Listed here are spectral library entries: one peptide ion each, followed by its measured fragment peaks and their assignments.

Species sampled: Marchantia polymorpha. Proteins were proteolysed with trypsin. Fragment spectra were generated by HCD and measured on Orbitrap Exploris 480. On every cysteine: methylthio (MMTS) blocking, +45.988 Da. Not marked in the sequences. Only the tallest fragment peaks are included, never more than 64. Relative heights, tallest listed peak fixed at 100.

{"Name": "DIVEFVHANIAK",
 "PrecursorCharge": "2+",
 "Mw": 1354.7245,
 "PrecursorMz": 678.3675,
 "mz": [120.081, 129.102, 130.065, 130.086, 136.076, 147.112, 159.091, 175.119, 185.164, 186.087, 187.107, 199.180, 201.123, 213.159, 215.102, 218.149, 227.175, 229.118, 235.093, 299.171, 323.145, 326.243, 328.186, 376.185, 436.230, 445.276, 457.228, 505.773, 507.263, 513.247, 514.777, 516.312, 535.299, 564.315, 569.282, 570.336, 571.338, 653.371, 663.284, 671.380, 672.386, 682.365, 683.355, 698.323, 752.440, 755.375, 778.315, 797.393, 800.424, 801.430, 811.407, 882.458, 899.510, 910.477, 911.465, 915.451, 916.454, 955.490, 981.512, 1010.539, 1025.504, 1028.547, 1127.614, 1140.571],
 "rel": [10, 14, 4, 8, 6, 15, 6, 6, 6, 4, 7, 13, 100, 4, 5, 13, 23, 70, 5, 3, 3, 4, 18, 6, 7, 8, 9, 5, 5, 5, 5, 14, 3, 7, 5, 5, 5, 27, 4, 4, 4, 4, 4, 6, 13, 4, 4, 7, 4, 6, 7, 4, 21, 5, 5, 6, 12, 7, 4, 4, 7, 27, 18, 3],
 "assignment": ["imm(F)", "y1-H2O", "", "y1-NH3", "", "y1", "", "", "internal IV-CO", "internal AN", "", "", "a2", "internal IV", "", "y2", "", "b2", "", "internal ANI", "internal HAN", "", "b3", "internal VEF", "internal HANI", "y4", "b4", "y9-H2O(2+)", "", "internal EFVH", "y9(2+)", "y5", "", "y10(2+)", "", "", "", "y6", "", "", "", "", "", "", "y7", "", "", "", "", "", "", "", "y8", "", "b8", "", "", "", "", "y9-H2O", "b9", "y9", "y10", ""]}
Chance of being right: 0.99

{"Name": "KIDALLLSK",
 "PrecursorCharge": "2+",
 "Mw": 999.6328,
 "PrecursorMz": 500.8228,
 "mz": [120.080, 129.102, 130.086, 147.113, 183.113, 187.071, 197.165, 199.108, 201.123, 211.107, 214.191, 215.102, 216.134, 224.176, 225.159, 227.175, 229.118, 234.144, 240.134, 242.186, 258.144, 276.155, 286.139, 298.212, 300.155, 339.202, 340.187, 342.202, 347.228, 357.213, 385.209, 385.244, 389.239, 399.223, 411.221, 413.239, 425.202, 460.313, 488.308, 492.310, 496.241, 496.313, 498.328, 513.338, 524.307, 526.322, 528.266, 541.333, 559.344, 573.396, 609.396, 613.355, 626.422, 637.391, 644.433, 654.417, 674.371, 741.450, 759.460, 767.500, 773.439, 854.529, 872.544, 882.525],
 "rel": [2, 100, 13, 26, 19, 5, 19, 2, 34, 5, 5, 6, 9, 3, 3, 3, 9, 33, 2, 4, 7, 8, 13, 5, 33, 2, 2, 2, 15, 6, 4, 5, 14, 6, 3, 31, 5, 9, 4, 8, 3, 2, 4, 4, 5, 13, 3, 10, 12, 4, 2, 2, 6, 4, 9, 15, 31, 3, 41, 5, 20, 3, 25, 3],
 "assignment": ["", "y1-H2O", "y1-NH3", "y1", "", "", "", "", "", "", "a2", "", "y2-H2O", "b2-H2O", "b2-NH3", "", "", "y2", "", "b2", "", "", "", "internal ALL", "internal IDA", "b3-H2O", "b3-NH3", "", "y3", "b3", "", "", "", "", "b4-NH3", "internal IDAL", "", "y4", "", "prec-NH3(2+)", "", "", "", "a5", "b5-NH3", "", "", "b5", "", "y5", "", "", "y6-H2O", "b6-NH3", "y6", "b6", "", "y7-H2O", "y7", "b7", "", "b8", "y8", ""]}
Chance of being right: 0.99

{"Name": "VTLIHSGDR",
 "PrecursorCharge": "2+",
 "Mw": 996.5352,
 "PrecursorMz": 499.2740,
 "mz": [120.081, 128.107, 129.102, 130.086, 136.075, 141.102, 143.118, 147.113, 156.076, 166.061, 169.134, 173.092, 173.128, 175.119, 183.112, 187.144, 191.102, 199.180, 201.123, 215.139, 223.155, 225.098, 233.165, 234.123, 242.113, 244.166, 251.150, 251.175, 277.127, 286.132, 296.196, 314.207, 316.092, 333.670, 342.674, 347.167, 364.234, 397.146, 399.216, 417.171, 434.199, 440.734, 449.741, 454.732, 486.240, 490.271, 511.225, 536.219, 553.249, 554.234, 571.257, 577.258, 623.306, 631.178, 634.282, 649.190, 655.303, 666.332, 673.314, 684.341, 710.331, 721.312, 797.426, 898.474],
 "rel": [27, 10, 9, 2, 3, 3, 2, 6, 2, 4, 3, 3, 25, 32, 19, 14, 5, 8, 28, 12, 3, 6, 12, 3, 6, 2, 6, 3, 7, 51, 42, 5, 3, 5, 15, 10, 4, 3, 10, 3, 50, 3, 22, 2, 3, 2, 2, 4, 6, 6, 100, 3, 3, 2, 2, 2, 3, 4, 6, 49, 2, 5, 38, 15],
 "assignment": ["", "", "", "", "", "", "", "", "", "", "", "", "a2", "y1", "b2-H2O", "internal TL-CO", "", "", "b2", "internal TL", "internal IH-CO", "internal HS", "", "", "", "", "internal IH", "", "y5-H2O(2+)", "y5(2+)", "b3-H2O", "b3", "", "y6-H2O(2+)", "y6(2+)", "y3", "internal LIH", "internal HSGD", "y7(2+)", "y4-NH3", "y4", "y8-H2O(2+)", "y8(2+)", "", "", "prec-H2O(2+)", "", "", "y5-H2O", "y5-NH3", "y5", "", "", "", "", "", "", "y6-H2O", "", "y6", "", "", "y7", "y8"]}
Chance of being right: 0.99